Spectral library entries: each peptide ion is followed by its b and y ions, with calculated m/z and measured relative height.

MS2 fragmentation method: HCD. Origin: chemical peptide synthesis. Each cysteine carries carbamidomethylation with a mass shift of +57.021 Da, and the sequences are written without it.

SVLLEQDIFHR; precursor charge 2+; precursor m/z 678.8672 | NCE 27
175.119 20 y1
187.108 64 b2
300.192 93 b3
312.178 21 y2
408.212 3 y6 2+
413.276 17 b4
459.246 32 y3
472.733 12 y7 2+
529.275 42 y8 2+
542.318 8 b5
572.330 23 y4
585.817 100 y9 2+
635.351 5 y10 2+
687.357 32 y5
785.404 6 b7
815.416 56 y6
898.488 2 b8
944.458 94 y7
1045.556 1 b9
1057.542 57 y8
1170.627 29 y9
1182.615 3 b10

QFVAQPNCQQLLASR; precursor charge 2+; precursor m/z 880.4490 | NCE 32
175.119 5 y1
262.151 6 y2
276.134 16 b2
333.188 8 y3
375.203 19 b3
446.240 7 b4
559.356 3 y5
574.298 3 b5
593.803 9 y10 2+
687.415 3 y6
815.473 2 y7
975.504 4 y8
1089.547 6 y9
1186.600 100 y10
1314.626 11 b11
1314.658 11 y11
1385.695 22 y12
1484.764 8 y13

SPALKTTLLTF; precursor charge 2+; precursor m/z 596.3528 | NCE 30
166.086 65 y1
185.092 16 b2
256.129 23 b3
267.134 100 y2
369.213 13 b4
380.218 3 y3
406.747 6 b8 2+
463.289 6 b9 2+
497.308 6 b5
513.813 15 b10 2+
552.837 4 y10 2+
598.356 5 b6
699.404 9 b7
812.488 36 b8
823.492 6 y7
925.572 51 b9
936.576 5 y8
1007.614 6 y9
1026.619 11 b10

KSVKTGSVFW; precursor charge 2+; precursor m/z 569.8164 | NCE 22
205.097 100 y1
216.134 5 b2
315.203 8 b3
352.166 93 y2
394.237 5 b8 2+
443.298 12 b4
467.771 85 b9 2+
538.266 2 y4
544.345 6 b5
595.287 2 y5
601.367 2 b6
688.399 5 b7
696.335 9 y6
787.467 89 b8
824.430 10 y7
923.499 13 y8
934.536 91 b9
1010.531 73 y9

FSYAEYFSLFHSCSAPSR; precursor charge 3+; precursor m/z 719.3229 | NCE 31
175.119 11 y1
235.108 83 b2
359.204 42 y3
398.171 29 b3
430.241 12 y4
451.201 40 y8 2+
469.208 9 b4
517.273 13 y5
524.735 21 y9 2+
581.277 16 y10 2+
598.251 8 b5
624.793 56 y11 2+
677.304 27 y6
698.327 78 y12 2+
764.336 100 y7
779.859 91 y13 2+
844.380 76 y14 2+
879.899 80 y15 2+
901.394 100 y8
961.431 36 y16 2+
1004.947 14 y17 2+
1048.463 69 y9
1161.547 21 y10
1248.579 31 y11
1395.647 13 y12
1558.711 3 y13

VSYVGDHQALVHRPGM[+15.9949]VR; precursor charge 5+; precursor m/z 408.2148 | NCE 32
175.119 23 y1
187.108 11 b2
366.203 6 y6 2+
434.732 27 y7 2+
472.926 54 y12 3+
484.266 23 y8 2+
530.276 82 y14 3+
540.808 14 y9 2+
563.298 100 y15 3+
575.297 12 y5
576.327 52 y10 2+
617.653 6 y16 3+
640.356 42 y11 2+
708.886 7 y12 2+
794.910 7 y14 2+

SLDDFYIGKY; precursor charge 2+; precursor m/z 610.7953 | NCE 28
182.081 11 y1
201.123 46 b2
310.176 11 y2
316.150 13 b3
367.198 50 y3
395.710 1 y6 2+
431.177 10 b4
480.282 26 y4
520.258 1 b9 2+
567.279 2 y9 2+
578.246 6 b5
643.345 24 y5
741.309 9 b6
790.413 17 y6
854.393 4 b7
905.440 20 y7
911.415 1 b8
1020.467 100 y8
1039.510 1 b9
1133.551 2 y9

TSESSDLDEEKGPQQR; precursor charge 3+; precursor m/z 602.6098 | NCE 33
175.119 10 y1
189.087 55 b2
486.249 9 y8 2+
528.289 18 y4
543.762 15 y9 2+
585.310 86 y5
600.304 43 y10 2+
657.818 25 y11 2+
701.334 48 y12 2+
713.405 29 y6
744.850 100 y13 2+
809.371 86 y14 2+
842.448 21 y7
852.887 40 y15 2+
971.490 20 y8
1086.517 31 y9

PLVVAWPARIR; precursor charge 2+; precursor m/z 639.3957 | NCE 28
175.119 100 y1
211.144 100 b2
288.203 15 y2
310.213 94 b3
409.281 36 b4
480.318 57 b5
484.793 20 y8 2+
534.327 39 y9 2+
590.869 28 y10 2+
612.394 96 y5
666.397 23 b6
798.473 45 y6
869.510 54 y7
968.579 40 y8
1067.647 19 y9
1103.672 27 b10

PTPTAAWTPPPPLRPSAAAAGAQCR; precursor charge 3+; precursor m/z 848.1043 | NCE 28
175.119 1 y1
199.108 7 b2
296.160 2 b3
397.208 2 b4
468.245 4 b5
539.282 8 b6
608.304 1 y12 2+
713.373 1 y14 2+
725.362 6 b7
761.899 2 y15 2+
804.378 1 y8
810.425 8 y16 2+
826.409 10 b8
858.952 100 y17 2+
909.476 32 y18 2+
923.462 1 b9
1002.515 25 y19 2+
1020.515 1 b10
1038.034 13 y20 2+
1059.500 1 y11
1073.552 5 y21 2+
1124.076 4 y22 2+
1172.603 19 y23 2+

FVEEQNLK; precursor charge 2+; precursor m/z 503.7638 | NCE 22
147.113 2 y1
247.144 41 b2
260.197 1 y2
374.240 2 y3
376.187 4 b3
380.695 2 y6 2+
430.230 4 y7 2+
502.298 4 y4
505.229 1 b4
631.341 12 y5
633.288 1 b5
747.331 1 b6
760.384 100 y6
859.452 9 y7